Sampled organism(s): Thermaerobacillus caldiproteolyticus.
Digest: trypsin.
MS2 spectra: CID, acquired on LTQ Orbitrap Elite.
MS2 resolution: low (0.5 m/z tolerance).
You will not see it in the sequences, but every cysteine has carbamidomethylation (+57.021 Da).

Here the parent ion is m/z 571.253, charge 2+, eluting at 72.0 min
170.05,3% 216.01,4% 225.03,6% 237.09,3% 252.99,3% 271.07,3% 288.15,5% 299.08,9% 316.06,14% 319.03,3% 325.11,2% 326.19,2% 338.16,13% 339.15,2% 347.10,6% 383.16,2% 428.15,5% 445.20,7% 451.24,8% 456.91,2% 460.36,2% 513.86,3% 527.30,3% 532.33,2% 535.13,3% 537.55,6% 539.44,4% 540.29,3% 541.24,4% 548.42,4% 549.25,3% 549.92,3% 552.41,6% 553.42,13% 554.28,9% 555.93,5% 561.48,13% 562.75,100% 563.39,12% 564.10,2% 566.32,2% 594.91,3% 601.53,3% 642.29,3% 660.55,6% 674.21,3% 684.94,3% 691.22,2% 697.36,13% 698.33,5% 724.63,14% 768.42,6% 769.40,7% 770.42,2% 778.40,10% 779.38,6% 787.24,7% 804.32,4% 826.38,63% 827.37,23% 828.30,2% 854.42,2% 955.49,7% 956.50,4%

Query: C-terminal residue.
Residue: arginine (R).

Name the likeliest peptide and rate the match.
WEEMDIYR
Chance of being right: 99%
Also possible: n/a

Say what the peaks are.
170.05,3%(none) 216.01,4%(none) 225.03,6%(none) 237.09,3%(none) 252.99,3%(none) 271.07,3%(none) 288.15,5%(a2) 299.08,9%(b2-NH3) 316.06,14%(b2) 319.03,3%(none) 325.11,2%(none) 326.19,2%(none) 338.16,13%(y2) 339.15,2%(none) 347.10,6%(none) 383.16,2%(none) 428.15,5%(none) 445.20,7%(b3) 451.24,8%(y3) 456.91,2%(none) 460.36,2%(none) 513.86,3%(none) 527.30,3%(none) 532.33,2%(none) 535.13,3%(none) 537.55,6%(none) 539.44,4%(none) 540.29,3%(none) 541.24,4%(none) 548.42,4%(none) 549.25,3%(none) 549.92,3%(none) 552.41,6%(none) 553.42,13%(none) 554.28,9%(none) 555.93,5%(none) 561.48,13%(none) 562.75,100%(none) 563.39,12%(none) 564.10,2%(none) 566.32,2%(y4) 594.91,3%(none) 601.53,3%(none) 642.29,3%(none) 660.55,6%(none) 674.21,3%(none) 684.94,3%(none) 691.22,2%(b5) 697.36,13%(y5) 698.33,5%(y5 13C) 724.63,14%(none) 768.42,6%(none) 769.40,7%(none) 770.42,2%(none) 778.40,10%(none) 779.38,6%(none) 787.24,7%(none) 804.32,4%(b6) 826.38,63%(y6) 827.37,23%(y6 13C) 828.30,2%(none) 854.42,2%(none) 955.49,7%(y7) 956.50,4%(y7 13C)

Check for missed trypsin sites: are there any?
Zero.

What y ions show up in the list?
y2, y3, y4, y5, y6 and y7.